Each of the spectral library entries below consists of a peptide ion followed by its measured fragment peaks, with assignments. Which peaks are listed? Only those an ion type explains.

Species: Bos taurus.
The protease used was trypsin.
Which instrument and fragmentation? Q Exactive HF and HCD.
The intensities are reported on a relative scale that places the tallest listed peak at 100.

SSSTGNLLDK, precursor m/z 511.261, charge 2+
147.077|62% <a2>
147.113|44% <y1>
175.070|54% <b2>
244.093|29% <b3-H2O>
262.140|23% <y2>
375.225|23% <y3>
415.224|24% <y8-H2O++>
659.377|71% <y6>
760.433|48% <y7>
847.454|100% <y8>
Match confidence: high, 99%

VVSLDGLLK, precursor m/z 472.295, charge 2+
147.113|6% <y1>
171.149|87% <a2>
173.129|6% <int SL-CO>
187.107|12% <int VS>
199.144|24% <b2>
201.122|6% <int SL>
260.196|9% <y2>
373.172|7% <int SLDG>
430.303|9% <y4>
545.330|10% <y5>
658.412|5% <y6>
745.444|100% <y7>
844.509|13% <y8>
Match confidence: high, 99%

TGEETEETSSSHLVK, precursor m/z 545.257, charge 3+
147.113|64% <y1>
159.077|100% <b2>
288.120|35% <b3>
609.300|34% <y11++>
664.817|25% <y12-H2O++>
670.391|48% <y6>
757.423|85% <y7>
858.468|89% <y8>
987.509|36% <y9>
Match confidence: high, 99%

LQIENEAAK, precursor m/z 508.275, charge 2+
147.113|8% <y1>
214.155|5% <a2>
218.149|5% <y2>
225.123|20% <b2-NH3>
242.150|47% <b2>
289.187|8% <y3>
315.129|4% <int NEA>
442.727|18% <y8-H2O++>
532.275|12% <y5>
643.302|4% <y6-H2O>
661.316|30% <y6>
774.399|100% <y7>
885.431|20% <y8-NH3>
902.463|8% <y8>
Match confidence: high, 99%